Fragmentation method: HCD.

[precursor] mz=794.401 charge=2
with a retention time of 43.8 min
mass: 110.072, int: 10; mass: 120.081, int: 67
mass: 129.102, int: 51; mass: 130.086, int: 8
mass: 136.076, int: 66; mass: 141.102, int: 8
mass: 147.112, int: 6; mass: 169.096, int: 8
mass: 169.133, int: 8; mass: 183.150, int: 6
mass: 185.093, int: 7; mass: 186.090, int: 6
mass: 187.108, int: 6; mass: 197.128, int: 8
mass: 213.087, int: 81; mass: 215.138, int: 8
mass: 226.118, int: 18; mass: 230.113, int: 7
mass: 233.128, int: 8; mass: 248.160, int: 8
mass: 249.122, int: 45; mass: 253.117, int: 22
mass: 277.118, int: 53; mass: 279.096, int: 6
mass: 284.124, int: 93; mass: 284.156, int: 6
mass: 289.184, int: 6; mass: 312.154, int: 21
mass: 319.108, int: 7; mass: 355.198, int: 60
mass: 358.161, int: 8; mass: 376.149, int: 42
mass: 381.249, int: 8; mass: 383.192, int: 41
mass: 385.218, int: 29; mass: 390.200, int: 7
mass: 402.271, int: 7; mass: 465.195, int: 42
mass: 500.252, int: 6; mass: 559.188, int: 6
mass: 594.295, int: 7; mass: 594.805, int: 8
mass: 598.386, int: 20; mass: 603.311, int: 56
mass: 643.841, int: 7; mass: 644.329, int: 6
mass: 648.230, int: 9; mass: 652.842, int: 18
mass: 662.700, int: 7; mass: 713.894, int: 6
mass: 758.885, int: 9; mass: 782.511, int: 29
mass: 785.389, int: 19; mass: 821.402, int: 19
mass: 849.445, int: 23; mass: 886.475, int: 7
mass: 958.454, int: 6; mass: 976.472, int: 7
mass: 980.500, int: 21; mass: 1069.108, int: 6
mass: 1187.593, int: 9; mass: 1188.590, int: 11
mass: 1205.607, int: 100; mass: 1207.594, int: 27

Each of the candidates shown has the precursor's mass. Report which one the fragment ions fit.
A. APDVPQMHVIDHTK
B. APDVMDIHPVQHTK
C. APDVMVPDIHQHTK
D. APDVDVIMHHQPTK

The peptide is APDVPQMHVIDHTK (A).

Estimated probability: 99%
Matched peaks:
mz,ion
147.112,y1
248.160,y2
385.218,y3
500.252,y4
849.445,y7
980.500,y8
1205.607,y10
603.311,y10²⁺
652.842,y11²⁺
758.885,y13²⁺
169.096,b2
284.124,b3
383.192,b4
129.102,y1-H2O
130.086,y1-NH3
1187.593,y10-H2O
1188.590,y10-NH3
594.295,y10-H2O²⁺
643.841,y11-H2O²⁺
644.329,y11-NH3²⁺
958.454,b9-NH3
141.102,a2
355.198,a4
785.389,precursor-H2O²⁺
312.154,int PDV
110.072,imm. H